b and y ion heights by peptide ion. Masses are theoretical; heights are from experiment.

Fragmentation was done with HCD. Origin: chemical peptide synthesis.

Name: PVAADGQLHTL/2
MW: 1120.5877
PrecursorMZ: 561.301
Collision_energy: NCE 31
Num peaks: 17
197.128 669 b2
233.150 80 y2
268.166 320 b3
339.203 90 b4
370.208 320 y3
445.230 100 b9^2+
454.230 90 b5
483.293 90 y4
495.754 90 b10^2+
639.310 60 b7
668.373 180 y6
752.394 60 b8
783.400 200 y7
854.437 270 y8
889.453 40 b9
925.474 999 y9
1024.542 210 y10

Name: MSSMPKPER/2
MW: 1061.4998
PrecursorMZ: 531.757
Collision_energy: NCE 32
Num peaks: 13
175.119 100 y1
219.080 100 b2
306.112 180 b3
313.685 140 y5^2+
379.205 80 y6^2+
401.214 180 y3
422.721 100 y7^2+
466.237 240 y8^2+
529.309 60 y4
626.362 999 y5
757.403 80 y6
844.435 200 y7
931.467 180 y8

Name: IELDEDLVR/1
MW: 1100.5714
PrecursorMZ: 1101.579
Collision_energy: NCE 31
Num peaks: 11
175.119 519 y1
243.134 100 b2
274.187 50 y2
387.271 799 y3
471.245 90 b4
502.298 270 y4
631.341 999 y5
715.314 290 b6
746.368 50 y6
828.399 70 b7
859.452 420 y7